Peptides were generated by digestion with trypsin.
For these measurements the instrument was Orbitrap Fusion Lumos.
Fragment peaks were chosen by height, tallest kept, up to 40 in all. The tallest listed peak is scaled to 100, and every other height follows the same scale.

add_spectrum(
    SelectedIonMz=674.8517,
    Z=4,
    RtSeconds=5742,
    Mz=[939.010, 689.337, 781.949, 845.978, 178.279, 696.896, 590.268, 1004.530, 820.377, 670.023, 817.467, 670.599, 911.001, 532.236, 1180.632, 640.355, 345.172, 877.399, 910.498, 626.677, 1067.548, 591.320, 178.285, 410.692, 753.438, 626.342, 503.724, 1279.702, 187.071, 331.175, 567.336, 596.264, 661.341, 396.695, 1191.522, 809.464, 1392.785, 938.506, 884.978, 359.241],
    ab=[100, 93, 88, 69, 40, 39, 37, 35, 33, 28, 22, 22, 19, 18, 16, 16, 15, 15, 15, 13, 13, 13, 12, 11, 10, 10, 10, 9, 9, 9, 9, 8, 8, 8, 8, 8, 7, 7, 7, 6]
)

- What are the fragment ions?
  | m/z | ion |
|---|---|
| 359.241 | y3+ +LAR |
| 567.336 | y5+ +HA |
| 809.464 | y7+ +LE |
| 938.506 | y8+ +E |
| 1067.548 | y9+ +E |
| 1180.632 | y10+ +L |
| 1279.702 | y11+ +V |
| 640.355 | y11++ |
| 1392.785 | y12+ +I |
| 696.896 | y12++ |
| 753.438 | y13++ +I |
| 781.949 | y14++ +G |
| 817.467 | y15++ +A |
| 845.978 | y16++ +G |
| 910.498 | y17++ +E |
| 939.010 | y18++ +G |
| 626.342 | y18+++ |
| 1004.530 | y19++ +M |
| 670.023 | y19+++ |
| 590.268 | b5+ |
| 689.337 | b6+ +V |
| 345.172 | b6++ |
| 820.377 | b7+ +M |
| 410.692 | b7++ |
| 877.399 | b8+ +G |
| 503.724 | b9++ +E |
| 532.236 | b10++ +G |
| 1191.522 | b12+ +AG |
| 596.264 | b12++ |
| 661.341 | a6+ |
| 670.599 | prec-NH3++++ |
| 187.071 | internal GE |
| 626.677 | y18+++ M+1 |
| 911.001 | y17++ M+1 |

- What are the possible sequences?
  NRDGFVMGEGAGIIVLEELEHALAR [0.99]

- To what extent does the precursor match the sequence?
  Computed m/z 674.8511, giving +0.9 ppm error.

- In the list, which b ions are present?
  b5, b6, b7, b8, b9, b10 and b12.

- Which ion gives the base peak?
  m/z 939.010 is assigned as y18++, that is, the last 18 residues (GEGAGIIVLEELEHALAR), charge 2+.

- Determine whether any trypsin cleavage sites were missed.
  1 missed: after R2.